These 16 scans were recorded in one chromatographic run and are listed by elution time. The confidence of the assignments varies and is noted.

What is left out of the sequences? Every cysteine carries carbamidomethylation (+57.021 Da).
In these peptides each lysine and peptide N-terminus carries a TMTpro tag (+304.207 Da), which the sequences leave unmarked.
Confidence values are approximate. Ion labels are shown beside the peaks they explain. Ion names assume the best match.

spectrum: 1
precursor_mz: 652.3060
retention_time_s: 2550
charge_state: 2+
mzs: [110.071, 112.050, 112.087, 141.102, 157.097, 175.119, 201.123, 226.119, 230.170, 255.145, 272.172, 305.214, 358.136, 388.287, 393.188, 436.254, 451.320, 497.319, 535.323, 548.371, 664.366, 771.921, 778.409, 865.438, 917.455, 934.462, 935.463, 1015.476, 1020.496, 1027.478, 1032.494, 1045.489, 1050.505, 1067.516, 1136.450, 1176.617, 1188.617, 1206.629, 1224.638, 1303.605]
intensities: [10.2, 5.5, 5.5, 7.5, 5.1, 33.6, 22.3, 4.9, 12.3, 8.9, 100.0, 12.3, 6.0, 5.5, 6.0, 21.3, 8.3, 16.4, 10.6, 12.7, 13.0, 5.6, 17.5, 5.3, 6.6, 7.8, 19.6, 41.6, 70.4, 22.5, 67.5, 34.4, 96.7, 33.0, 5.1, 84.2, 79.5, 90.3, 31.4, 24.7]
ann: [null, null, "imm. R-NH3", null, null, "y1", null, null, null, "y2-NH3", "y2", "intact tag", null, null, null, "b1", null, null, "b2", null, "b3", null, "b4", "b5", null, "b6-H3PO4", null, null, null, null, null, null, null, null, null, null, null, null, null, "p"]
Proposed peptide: MVENSS[+79.9663]PR
Estimated confidence: 99%
Modifications: phosphorylation on S6
Species: Rattus norvegicus

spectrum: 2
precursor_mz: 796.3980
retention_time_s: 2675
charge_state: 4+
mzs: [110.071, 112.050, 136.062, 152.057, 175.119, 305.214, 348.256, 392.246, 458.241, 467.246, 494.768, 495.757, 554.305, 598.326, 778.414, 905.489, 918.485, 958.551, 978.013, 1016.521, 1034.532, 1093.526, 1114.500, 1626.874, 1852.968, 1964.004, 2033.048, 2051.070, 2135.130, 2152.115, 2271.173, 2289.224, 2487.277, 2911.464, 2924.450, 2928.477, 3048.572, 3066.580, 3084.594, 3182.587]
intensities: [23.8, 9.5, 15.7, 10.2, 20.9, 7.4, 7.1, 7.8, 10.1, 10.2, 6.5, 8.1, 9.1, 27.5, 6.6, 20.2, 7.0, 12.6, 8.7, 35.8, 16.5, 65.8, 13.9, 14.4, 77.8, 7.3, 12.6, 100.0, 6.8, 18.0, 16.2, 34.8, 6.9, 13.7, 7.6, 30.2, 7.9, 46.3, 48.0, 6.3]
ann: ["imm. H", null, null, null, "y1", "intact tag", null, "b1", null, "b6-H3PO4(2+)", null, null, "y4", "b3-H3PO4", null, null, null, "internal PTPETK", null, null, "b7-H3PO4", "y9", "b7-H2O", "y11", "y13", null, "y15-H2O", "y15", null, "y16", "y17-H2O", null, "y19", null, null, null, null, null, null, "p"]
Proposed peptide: SHS[+79.9663]PTHTPTPETKPPTEDELHR
Estimated confidence: 85%
Modifications: phosphorylation on S3
Species: Rattus norvegicus

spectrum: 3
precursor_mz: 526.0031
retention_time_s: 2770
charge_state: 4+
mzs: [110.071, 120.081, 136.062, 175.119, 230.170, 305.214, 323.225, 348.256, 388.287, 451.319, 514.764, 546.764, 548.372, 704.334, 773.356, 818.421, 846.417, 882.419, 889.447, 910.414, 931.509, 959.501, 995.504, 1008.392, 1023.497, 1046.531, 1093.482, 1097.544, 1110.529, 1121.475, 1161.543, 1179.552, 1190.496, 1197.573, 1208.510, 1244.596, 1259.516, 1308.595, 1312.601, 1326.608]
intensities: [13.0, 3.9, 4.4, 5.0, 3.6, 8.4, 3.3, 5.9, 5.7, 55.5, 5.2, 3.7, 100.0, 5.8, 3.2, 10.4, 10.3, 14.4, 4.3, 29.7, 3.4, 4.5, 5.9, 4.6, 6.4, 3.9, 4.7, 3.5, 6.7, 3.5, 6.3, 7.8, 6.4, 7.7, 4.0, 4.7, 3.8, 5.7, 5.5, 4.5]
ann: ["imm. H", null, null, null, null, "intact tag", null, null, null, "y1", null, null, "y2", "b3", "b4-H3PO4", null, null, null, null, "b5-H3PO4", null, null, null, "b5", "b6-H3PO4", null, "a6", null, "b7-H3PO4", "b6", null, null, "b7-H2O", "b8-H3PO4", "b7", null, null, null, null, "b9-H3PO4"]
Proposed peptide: M[+15.9949]HDS[+79.9663]HLSSEEPK
Estimated confidence: 98%
Modifications: oxidation on M1 and phosphorylation on S4

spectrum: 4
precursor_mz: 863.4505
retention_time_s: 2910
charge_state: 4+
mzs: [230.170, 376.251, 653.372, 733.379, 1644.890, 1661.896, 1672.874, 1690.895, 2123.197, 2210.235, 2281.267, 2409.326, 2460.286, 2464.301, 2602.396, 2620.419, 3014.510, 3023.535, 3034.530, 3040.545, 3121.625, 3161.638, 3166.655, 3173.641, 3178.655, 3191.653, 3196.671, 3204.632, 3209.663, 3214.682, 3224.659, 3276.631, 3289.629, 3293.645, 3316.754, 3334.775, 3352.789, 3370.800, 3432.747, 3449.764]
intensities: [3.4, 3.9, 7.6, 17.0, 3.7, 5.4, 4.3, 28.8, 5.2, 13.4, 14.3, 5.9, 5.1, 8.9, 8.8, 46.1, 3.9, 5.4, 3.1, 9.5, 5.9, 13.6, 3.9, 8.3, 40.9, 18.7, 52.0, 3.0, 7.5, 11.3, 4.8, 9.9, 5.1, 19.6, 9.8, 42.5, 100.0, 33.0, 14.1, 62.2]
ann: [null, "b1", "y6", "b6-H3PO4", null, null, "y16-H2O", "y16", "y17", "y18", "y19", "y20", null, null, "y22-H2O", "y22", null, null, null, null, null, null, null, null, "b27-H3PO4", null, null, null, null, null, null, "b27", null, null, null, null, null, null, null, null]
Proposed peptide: ASGGSS[+79.9663]PNQASKPTASLSSHTRPPVQGR
Estimated confidence: 65%
Other candidates: ASGGS[+79.9663]SPNQASKPTASLSSHTRPPVQGR - 15%; AS[+79.9663]GGSSPNQASKPTASLSSHTRPPVQGR - 10%
The peaks do not settle the modification site.
Species: Rattus norvegicus

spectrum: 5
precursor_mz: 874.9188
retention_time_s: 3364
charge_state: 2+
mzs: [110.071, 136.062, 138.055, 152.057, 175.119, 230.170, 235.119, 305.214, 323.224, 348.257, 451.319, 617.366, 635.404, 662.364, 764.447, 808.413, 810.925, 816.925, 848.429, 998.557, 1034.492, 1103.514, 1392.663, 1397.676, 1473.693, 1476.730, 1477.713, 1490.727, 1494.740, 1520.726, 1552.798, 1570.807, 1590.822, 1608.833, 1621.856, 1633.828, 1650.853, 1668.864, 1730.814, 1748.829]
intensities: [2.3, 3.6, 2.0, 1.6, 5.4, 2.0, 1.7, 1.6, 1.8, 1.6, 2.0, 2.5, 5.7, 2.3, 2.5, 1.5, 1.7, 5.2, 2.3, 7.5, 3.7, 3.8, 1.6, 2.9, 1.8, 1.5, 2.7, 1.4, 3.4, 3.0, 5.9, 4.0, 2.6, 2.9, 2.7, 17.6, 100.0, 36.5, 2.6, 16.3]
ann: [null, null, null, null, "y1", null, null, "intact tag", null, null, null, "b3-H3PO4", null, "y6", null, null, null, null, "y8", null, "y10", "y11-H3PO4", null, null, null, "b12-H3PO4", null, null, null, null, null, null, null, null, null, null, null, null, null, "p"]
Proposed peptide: SRS[+79.9663]GEGEVSGLMR
Estimated confidence: 55%
Other candidates: S[+79.9663]RSGEGEVSGLMR - 35%
The peaks do not settle the modification site.

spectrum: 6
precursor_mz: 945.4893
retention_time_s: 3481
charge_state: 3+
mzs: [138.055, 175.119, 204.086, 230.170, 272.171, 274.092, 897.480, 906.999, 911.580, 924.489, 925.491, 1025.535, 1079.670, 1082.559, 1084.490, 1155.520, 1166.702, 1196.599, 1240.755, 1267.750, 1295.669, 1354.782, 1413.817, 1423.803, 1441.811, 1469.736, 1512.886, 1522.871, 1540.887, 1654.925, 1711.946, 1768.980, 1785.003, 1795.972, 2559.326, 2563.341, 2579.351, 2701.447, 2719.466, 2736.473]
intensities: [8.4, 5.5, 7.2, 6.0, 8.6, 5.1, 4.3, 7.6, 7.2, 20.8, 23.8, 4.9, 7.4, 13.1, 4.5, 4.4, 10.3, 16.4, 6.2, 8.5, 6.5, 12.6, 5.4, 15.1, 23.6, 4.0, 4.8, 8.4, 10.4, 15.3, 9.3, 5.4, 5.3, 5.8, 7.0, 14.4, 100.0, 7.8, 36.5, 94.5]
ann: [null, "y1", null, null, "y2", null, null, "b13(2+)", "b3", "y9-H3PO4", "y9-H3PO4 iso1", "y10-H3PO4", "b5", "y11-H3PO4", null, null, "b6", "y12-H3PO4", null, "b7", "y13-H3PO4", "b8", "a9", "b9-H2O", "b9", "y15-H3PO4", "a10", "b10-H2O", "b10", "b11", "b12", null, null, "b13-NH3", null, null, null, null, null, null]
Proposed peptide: SKSPASTSSVNGTPGS[+79.9663]QLSTPR
Estimated confidence: 35%
Other candidates: SKSPASTSSVNGTPGSQLST[+79.9663]PR - 35%; SKSPASTSSVNGTPGSQLS[+79.9663]TPR - 30%
The peaks do not settle the modification site.
Species: Rattus norvegicus

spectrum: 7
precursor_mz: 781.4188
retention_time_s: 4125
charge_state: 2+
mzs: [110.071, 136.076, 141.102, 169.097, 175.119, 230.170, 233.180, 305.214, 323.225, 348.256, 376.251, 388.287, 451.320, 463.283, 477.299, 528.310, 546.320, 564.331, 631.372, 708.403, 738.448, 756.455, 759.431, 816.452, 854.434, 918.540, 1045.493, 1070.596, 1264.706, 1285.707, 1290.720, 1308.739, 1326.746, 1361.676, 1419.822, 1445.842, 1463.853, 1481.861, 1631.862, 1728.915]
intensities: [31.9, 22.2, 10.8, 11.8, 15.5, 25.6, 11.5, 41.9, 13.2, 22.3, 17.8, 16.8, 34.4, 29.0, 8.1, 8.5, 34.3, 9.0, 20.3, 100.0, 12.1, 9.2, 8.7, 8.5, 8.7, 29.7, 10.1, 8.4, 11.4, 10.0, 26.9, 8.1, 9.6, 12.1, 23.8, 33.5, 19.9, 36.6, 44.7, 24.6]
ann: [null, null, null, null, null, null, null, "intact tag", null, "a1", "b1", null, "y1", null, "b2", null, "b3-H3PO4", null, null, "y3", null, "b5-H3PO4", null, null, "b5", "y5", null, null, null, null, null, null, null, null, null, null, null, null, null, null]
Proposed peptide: ATS[+79.9663]PLPCK
Estimated confidence: 99%
Modifications: phosphorylation on S3
Species: Rattus norvegicus

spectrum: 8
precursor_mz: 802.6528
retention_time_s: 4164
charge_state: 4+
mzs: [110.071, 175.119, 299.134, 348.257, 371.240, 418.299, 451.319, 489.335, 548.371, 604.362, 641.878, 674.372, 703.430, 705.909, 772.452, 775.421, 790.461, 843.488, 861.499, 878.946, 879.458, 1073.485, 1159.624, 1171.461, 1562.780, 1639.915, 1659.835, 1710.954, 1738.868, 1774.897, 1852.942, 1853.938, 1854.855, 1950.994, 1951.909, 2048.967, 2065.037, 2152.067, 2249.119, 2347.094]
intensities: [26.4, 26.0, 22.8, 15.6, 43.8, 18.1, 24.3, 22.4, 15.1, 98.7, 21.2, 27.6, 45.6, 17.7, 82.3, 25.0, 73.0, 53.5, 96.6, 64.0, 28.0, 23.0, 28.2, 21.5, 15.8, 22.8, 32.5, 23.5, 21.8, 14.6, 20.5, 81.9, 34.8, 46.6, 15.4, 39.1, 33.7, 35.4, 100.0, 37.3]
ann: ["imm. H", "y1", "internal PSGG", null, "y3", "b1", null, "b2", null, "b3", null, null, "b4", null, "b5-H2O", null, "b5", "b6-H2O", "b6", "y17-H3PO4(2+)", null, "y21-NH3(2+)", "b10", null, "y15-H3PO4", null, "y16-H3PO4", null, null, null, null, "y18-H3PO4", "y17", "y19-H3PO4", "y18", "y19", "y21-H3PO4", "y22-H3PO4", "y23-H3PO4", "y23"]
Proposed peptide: LADVSAPSGGPPPPHS[+79.9663]PYSGPPSRGSPVR
Estimated confidence: 50%
Other candidates: LADVSAPSGGPPPPHSPYSGPPSRGS[+79.9663]PVR - 30%; LADVSAPSGGPPPPHSPYSGPPS[+79.9663]RGSPVR - 10%; LADVSAPSGGPPPPHSPYS[+79.9663]GPPSRGSPVR - 5%
The peaks do not settle the modification site.

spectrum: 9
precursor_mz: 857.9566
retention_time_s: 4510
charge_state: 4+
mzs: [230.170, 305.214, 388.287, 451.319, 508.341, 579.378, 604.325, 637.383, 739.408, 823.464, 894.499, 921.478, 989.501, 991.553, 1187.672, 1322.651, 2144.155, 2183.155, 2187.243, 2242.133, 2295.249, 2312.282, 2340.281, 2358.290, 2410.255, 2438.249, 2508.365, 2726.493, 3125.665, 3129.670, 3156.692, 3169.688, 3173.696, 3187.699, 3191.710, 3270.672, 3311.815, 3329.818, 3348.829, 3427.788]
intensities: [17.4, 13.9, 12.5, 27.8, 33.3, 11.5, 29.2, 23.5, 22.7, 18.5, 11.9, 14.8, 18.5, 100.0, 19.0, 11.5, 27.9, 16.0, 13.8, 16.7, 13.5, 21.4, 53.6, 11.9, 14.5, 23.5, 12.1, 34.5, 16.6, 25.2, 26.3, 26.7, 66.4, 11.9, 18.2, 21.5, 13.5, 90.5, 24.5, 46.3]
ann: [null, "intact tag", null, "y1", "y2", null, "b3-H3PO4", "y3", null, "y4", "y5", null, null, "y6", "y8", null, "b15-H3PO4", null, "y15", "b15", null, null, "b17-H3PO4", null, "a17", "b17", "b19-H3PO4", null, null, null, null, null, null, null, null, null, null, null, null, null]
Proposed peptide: ETS[+79.9663]PTRGEPVGGQKEPVPAWEGK
Estimated confidence: 70%
Other candidates: ET[+79.9663]SPTRGEPVGGQKEPVPAWEGK - 15%
The peaks do not settle the modification site.

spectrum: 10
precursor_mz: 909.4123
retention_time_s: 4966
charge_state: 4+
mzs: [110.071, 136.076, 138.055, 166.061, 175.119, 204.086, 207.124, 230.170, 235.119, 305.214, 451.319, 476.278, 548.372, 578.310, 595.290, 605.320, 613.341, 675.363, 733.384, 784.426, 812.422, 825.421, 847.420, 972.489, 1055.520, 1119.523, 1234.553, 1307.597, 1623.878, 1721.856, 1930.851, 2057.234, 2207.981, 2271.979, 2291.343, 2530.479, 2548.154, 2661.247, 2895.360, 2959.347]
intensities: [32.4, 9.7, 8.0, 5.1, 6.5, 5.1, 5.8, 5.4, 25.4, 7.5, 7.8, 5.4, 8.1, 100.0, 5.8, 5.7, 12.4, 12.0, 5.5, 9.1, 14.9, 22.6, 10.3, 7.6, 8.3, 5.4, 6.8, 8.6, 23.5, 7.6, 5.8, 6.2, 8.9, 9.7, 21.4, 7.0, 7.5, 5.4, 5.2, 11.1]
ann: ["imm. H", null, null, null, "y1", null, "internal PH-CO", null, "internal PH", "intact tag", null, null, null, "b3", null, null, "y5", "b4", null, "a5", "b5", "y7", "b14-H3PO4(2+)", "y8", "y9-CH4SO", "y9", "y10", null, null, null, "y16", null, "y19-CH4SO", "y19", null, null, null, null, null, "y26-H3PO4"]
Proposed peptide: ASDPHLGTLS[+79.9663]PEDSELETHDM[+15.9949]FPDTIHSR
Estimated confidence: 80%
Other candidates: ASDPHLGT[+79.9663]LSPEDSELETHDM[+15.9949]FPDTIHSR - 10%
The peaks do not settle the modification site.
Species: Rattus norvegicus

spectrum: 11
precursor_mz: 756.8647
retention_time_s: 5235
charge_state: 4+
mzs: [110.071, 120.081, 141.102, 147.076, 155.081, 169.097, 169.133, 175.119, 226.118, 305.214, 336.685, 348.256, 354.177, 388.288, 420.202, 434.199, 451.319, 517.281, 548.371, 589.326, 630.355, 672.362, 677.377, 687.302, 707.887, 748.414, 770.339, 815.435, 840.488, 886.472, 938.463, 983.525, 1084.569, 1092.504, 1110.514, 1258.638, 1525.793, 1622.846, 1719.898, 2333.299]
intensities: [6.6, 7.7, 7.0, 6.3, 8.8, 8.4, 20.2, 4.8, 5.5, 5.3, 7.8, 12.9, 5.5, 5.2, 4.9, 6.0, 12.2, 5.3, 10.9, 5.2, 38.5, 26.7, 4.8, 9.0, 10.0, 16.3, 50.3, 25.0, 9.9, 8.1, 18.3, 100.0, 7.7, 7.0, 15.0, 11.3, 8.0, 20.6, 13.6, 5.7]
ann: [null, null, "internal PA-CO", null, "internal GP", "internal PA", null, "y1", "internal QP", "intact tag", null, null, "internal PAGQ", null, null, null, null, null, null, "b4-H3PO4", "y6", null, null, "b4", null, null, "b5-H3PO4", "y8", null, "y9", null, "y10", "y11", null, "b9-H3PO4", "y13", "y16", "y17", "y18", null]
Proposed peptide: S[+79.9663]SGAT[+79.9663]PVSGPPPPAVSSTPAGQPTAVSR
Estimated confidence: 55%
Other candidates: SS[+79.9663]GAT[+79.9663]PVSGPPPPAVSSTPAGQPTAVSR - 35%
The peaks do not settle the modification site.
Species: Rattus norvegicus

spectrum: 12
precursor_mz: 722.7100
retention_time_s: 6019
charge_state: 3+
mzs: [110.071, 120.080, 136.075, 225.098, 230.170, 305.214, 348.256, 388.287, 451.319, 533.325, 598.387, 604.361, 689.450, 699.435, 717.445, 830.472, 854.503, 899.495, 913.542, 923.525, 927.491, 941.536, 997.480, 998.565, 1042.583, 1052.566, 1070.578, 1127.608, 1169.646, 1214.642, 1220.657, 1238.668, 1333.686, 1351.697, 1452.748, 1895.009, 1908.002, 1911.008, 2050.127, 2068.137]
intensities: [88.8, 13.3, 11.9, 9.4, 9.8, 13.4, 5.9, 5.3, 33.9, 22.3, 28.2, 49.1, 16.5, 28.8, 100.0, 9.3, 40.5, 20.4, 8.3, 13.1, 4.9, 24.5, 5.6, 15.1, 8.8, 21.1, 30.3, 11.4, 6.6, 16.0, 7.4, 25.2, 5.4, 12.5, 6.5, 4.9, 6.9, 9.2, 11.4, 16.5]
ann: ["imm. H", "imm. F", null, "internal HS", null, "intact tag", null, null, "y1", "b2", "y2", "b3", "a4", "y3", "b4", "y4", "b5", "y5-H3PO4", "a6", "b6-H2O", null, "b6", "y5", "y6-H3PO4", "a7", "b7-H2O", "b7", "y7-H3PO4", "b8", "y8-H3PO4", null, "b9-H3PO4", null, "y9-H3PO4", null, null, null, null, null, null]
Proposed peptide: LDAIHSEVS[+79.9663]MTFK
Estimated confidence: 99%
Modifications: phosphorylation on S9
Species: Rattus norvegicus

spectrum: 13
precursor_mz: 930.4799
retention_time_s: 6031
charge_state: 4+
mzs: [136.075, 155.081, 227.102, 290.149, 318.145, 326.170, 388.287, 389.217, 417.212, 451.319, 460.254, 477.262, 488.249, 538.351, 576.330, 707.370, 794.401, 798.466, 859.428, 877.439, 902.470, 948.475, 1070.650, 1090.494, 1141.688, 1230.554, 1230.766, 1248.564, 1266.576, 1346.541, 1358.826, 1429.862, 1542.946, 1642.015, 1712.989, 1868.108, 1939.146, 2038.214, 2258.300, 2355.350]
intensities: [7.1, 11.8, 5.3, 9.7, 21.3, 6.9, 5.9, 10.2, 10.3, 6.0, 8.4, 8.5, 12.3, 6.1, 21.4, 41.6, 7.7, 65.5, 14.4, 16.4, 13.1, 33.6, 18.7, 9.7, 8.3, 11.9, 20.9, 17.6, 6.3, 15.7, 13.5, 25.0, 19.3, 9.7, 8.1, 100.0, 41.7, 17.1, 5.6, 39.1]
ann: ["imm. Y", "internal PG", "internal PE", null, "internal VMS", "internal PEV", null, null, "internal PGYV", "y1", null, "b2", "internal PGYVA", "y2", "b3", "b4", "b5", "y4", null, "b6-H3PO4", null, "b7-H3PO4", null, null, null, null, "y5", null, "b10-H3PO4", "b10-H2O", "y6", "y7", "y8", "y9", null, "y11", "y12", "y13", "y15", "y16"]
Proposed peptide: GDVMST[+79.9663]ACGTPGYVAPEVLAQKPYSK
Estimated confidence: 75%
Other candidates: GDVMSTACGT[+79.9663]PGYVAPEVLAQKPYSK - 20%
The peaks do not settle the modification site.
Species: Rattus norvegicus

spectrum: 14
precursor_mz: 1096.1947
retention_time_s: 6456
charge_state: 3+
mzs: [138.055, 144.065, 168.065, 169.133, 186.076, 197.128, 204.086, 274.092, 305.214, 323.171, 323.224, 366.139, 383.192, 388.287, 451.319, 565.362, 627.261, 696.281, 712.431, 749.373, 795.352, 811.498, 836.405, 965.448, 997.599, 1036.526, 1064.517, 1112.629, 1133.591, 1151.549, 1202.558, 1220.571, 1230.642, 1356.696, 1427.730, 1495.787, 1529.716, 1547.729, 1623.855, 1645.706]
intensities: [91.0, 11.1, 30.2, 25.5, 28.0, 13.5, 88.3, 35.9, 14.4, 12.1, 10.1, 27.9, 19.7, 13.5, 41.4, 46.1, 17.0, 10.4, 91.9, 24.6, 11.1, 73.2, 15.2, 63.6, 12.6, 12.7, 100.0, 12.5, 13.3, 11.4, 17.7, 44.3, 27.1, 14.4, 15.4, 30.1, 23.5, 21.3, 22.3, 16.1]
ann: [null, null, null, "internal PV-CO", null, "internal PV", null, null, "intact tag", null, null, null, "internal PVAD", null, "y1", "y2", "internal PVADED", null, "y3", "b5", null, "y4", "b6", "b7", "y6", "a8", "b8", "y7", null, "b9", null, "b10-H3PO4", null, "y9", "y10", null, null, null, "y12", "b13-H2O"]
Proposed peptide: SGQGDSEVSS[+79.9663]PFTPVADEDSVVFNK
Estimated confidence: 95%
Other candidates: SGQGDSEVSSPFT[+79.9663]PVADEDSVVFNK - 5%
The peaks do not settle the modification site.
Modifications: phosphorylation on S10

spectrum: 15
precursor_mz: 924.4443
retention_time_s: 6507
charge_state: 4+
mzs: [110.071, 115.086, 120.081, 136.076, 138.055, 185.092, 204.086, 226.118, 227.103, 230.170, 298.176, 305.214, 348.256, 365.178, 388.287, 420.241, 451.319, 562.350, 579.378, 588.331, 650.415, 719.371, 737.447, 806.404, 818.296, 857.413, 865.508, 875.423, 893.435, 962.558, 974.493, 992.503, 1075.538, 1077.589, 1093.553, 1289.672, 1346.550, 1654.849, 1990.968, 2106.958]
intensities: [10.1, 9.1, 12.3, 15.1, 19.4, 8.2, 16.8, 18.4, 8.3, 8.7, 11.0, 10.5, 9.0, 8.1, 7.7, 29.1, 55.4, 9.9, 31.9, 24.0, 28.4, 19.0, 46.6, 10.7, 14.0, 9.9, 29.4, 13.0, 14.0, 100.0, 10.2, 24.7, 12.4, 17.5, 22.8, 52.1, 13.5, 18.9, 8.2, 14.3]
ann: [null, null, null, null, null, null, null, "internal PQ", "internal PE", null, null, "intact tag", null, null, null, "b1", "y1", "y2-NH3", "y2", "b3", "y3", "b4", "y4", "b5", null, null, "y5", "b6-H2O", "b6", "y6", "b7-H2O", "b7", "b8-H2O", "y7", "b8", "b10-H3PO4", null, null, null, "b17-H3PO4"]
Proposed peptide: DPAMSSVTLT[+79.9663]PPTS[+79.9663]PEEVQSVDPQSAQK
Estimated confidence: 75%
Other candidates: DPAMSSVTLT[+79.9663]PPT[+79.9663]SPEEVQSVDPQSAQK - 10%; DPAMSSVTLTPPT[+79.9663]S[+79.9663]PEEVQSVDPQSAQK - 5%
The peaks do not settle the modification site.
Species: Rattus norvegicus

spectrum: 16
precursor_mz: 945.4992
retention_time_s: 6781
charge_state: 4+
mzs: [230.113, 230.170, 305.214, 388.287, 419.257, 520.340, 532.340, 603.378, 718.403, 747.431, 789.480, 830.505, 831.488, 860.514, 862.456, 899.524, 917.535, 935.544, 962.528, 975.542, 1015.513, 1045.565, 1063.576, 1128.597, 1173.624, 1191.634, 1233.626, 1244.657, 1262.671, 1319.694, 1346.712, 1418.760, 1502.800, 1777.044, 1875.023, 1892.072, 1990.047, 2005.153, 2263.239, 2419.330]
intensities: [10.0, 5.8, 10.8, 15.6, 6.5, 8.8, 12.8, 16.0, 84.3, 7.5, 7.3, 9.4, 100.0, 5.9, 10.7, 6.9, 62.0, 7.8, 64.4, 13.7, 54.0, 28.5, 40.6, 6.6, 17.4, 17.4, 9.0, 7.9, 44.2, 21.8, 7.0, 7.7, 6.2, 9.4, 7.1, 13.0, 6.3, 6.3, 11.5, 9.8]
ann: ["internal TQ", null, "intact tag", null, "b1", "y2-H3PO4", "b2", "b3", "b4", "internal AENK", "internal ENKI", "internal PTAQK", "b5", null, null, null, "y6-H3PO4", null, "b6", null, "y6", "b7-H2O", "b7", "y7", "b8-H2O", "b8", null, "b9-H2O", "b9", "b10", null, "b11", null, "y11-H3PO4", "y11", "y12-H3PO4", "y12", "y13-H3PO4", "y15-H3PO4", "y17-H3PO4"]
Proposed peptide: NIADLMTQAGVEELDAENKIPTAQKS[+79.9663]
Estimated confidence: 98%
Modifications: phosphorylation on S26
Species: Rattus norvegicus

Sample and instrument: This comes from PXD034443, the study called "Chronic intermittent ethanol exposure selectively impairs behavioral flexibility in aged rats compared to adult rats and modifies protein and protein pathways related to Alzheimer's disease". Sample origin: Rattus norvegicus. Recorded for this sample: material: hippocampus; time: aged (70 weeks old at start); extract: phosphopeptide enrichment; tmt mix: ethanol gavage and water gavage rats; fraction: 4. Proteins were subjected to digestion with trypsin. The spectra were recorded on Q Exactive HF.